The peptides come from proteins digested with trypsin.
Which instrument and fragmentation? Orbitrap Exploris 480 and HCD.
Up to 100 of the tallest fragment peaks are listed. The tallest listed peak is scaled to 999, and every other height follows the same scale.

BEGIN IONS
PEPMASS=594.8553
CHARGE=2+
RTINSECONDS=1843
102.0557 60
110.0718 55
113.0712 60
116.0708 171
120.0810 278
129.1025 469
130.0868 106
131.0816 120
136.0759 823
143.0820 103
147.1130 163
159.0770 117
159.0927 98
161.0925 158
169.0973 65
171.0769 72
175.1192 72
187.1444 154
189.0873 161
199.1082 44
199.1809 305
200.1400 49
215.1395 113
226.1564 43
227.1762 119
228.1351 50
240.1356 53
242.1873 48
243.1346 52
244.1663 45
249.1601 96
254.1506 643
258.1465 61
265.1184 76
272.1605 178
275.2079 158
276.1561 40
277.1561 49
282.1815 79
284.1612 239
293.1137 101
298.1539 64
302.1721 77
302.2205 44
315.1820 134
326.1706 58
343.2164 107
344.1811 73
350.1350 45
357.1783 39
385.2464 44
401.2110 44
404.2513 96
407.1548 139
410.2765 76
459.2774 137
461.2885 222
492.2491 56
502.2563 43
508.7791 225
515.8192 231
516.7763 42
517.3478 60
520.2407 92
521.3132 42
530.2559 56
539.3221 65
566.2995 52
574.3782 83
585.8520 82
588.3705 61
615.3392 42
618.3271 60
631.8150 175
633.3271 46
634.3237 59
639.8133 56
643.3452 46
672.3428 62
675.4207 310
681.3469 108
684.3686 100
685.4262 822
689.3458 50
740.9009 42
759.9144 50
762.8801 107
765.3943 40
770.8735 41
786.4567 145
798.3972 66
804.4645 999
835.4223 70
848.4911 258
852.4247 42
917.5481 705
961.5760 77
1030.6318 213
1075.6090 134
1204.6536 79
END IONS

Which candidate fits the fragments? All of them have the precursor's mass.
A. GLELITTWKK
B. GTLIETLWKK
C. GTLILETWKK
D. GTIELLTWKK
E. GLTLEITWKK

B, sequence GTLIETLWKK. Matched b and y ions stand at 3 for A, 14 for B, 11 for C, 11 for D and 9 for E.

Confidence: almost certain, 99%
Fragment assignments: 147.1130 [y1], 275.2079 [y2], 461.2885 [y3], 574.3782 [y4], 675.4207 [y5], 804.4645 [y6], 917.5481 [y7], 459.2774 [y7++], 1030.6318 [y8], 515.8192 [y8++], 159.0770 [b2], 272.1605 [b3], 385.2464 [b4], 615.3392 [b6], 129.1025 [y1-H2O], 130.0868 [y1-NH3], 786.4567 [y6-H2O], 254.1506 [b3-H2O], 131.0816 [a2], 244.1663 [a3], 585.8520 [prec-H2O++], 326.1706 [int IET-H2O], 344.1811 [int IET], 102.0557 [imm. E], 159.0927 [imm. W]
Probably mixed in: STLIYENLYPALKEK, 3+, precursor 594.66. Ions: 189.0873 [b2], 276.1561 [y2], 302.1721 [b3], 404.2513 [y3], 588.3705 [y5], 685.4262 [y6], 848.4911 [y7], 961.5760 [y8], 1204.6536 [y10]